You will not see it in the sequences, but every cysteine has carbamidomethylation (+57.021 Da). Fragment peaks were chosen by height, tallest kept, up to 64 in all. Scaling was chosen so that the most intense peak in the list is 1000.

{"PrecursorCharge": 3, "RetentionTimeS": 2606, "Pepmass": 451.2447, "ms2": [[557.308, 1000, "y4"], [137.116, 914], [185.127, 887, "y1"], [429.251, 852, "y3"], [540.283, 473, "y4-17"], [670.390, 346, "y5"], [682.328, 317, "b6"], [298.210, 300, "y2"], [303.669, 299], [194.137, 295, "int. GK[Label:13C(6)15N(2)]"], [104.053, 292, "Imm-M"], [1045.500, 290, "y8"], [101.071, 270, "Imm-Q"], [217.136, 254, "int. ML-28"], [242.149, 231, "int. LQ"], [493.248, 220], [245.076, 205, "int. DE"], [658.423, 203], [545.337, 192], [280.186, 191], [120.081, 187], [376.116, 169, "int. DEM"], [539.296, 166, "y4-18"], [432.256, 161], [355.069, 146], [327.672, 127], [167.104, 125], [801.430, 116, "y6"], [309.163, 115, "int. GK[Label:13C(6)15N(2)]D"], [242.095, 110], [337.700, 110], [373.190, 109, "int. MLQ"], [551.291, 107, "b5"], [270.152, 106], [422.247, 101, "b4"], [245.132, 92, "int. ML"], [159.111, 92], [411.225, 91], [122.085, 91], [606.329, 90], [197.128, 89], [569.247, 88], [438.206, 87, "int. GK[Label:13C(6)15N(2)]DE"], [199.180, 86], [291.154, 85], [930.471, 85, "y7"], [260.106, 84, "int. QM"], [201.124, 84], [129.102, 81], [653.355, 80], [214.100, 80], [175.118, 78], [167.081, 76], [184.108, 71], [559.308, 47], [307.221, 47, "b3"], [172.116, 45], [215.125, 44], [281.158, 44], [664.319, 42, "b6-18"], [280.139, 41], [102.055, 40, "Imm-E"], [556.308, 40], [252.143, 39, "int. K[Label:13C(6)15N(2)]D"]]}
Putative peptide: IGK[Label:13C(6)15N(2)]DEMLQMIR[Label:13C(6)15N(4)], probability 99%
Mods: a heavy SILAC label on K3 and a heavy SILAC label on R11
Precursor error: +0.3 ppm
Explained intensity: 62%
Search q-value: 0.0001
From protein: SWI/SNF-related matrix-associated actin-dependent regulator of chromatin subfamily A member 5 (SMARCA5, O60264)
Location: 645-655
Organism: Homo sapiens
Observed mass: 1350.712 Da

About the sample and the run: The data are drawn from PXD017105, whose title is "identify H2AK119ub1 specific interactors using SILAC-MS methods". Sample source (organism): Homo sapiens. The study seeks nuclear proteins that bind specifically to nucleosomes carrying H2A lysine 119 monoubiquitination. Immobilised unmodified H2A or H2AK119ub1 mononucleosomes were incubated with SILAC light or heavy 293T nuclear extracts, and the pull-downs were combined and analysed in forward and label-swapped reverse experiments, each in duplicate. Sample conditions: strain: HEK293T; material: nuclear extract pull-down; extract: mononucleosome pull-down, in-gel digest; bait: H2AK119ub1 mononucleosome and unmodified H2A mononucleosome mixed. Proteolysis was carried out with trypsin. The fragmentation method was HCD, and the measurements were made on Q Exactive.